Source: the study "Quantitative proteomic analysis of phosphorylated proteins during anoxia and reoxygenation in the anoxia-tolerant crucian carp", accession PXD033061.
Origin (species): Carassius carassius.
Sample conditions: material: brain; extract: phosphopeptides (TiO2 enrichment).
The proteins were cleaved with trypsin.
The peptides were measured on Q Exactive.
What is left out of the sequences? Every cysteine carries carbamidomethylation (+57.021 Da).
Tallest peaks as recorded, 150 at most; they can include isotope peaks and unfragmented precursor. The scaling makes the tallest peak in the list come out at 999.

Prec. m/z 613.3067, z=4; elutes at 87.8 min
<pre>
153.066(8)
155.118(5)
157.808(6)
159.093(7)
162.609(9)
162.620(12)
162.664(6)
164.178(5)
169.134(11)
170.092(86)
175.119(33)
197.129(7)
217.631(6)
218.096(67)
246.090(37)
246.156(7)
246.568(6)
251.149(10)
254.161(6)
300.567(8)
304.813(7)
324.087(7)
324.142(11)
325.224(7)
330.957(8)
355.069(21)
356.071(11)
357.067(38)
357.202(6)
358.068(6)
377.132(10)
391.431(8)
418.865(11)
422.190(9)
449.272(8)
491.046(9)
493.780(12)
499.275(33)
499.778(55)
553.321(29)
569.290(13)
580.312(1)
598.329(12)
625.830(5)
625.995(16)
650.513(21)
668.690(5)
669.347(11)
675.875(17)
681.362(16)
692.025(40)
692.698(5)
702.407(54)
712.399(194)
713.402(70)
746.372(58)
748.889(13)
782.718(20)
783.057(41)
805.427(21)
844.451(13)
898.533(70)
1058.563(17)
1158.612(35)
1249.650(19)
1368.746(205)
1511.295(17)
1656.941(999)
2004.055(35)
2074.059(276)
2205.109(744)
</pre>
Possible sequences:
1. NMMAACDPRHGRYLTVAAIFR, 80%
2. none of these, 20%
Annotation:
m/z 175.119: y1
m/z 218.096: a2
m/z 246.090: b2
m/z 254.161: int PR
m/z 377.132: b3
m/z 692.025: y18+++
m/z 702.407: y12++
m/z 1656.941: y14
m/z 2074.059: y18
m/z 2205.109: y19